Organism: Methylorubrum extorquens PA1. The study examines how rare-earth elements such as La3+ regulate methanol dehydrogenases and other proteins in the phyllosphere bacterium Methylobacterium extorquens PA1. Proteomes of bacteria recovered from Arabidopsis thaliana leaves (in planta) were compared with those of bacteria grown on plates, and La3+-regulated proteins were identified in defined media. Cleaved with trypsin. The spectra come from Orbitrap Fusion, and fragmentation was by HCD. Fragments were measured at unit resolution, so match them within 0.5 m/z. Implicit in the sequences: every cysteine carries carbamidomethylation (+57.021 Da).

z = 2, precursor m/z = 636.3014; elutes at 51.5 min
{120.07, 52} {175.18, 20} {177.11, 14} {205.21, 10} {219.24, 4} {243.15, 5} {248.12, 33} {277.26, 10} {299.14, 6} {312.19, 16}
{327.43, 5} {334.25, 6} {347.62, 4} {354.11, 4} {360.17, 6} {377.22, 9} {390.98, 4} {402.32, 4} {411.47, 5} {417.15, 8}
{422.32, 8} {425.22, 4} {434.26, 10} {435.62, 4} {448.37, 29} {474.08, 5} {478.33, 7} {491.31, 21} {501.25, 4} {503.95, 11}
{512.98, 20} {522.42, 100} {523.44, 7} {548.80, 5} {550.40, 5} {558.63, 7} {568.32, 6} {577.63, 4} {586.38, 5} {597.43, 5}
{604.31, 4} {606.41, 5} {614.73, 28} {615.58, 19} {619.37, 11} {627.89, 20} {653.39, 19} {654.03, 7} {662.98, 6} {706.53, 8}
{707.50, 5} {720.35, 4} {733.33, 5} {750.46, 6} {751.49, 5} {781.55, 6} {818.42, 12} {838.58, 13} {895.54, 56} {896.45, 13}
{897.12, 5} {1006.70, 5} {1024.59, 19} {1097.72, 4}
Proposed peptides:
1) [Carbamyl]-GFEGGQMPLHR [80%]
2) other [20%]
Identified fragments: 522.42 is y4, 895.54 is y8, 120.07 is immonium F, 248.12 is b2, 448.37 is y8²⁺, 491.31 is b5, 175.18 is y1, 512.98 is y9²⁺, 653.39 is y5, 1024.59 is y9, 312.19 is y2, 896.45 is y8 13C, 838.58 is y7, 503.95 is y9-H2O²⁺, 619.37 is b6, 434.26 is b4, 377.22 is b3, 523.44 is y4 13C, 781.55 is y6, 750.46 is b7, 586.38 is y10²⁺, 327.43 is y5²⁺, 733.33 is b7-NH3, 425.22 is y3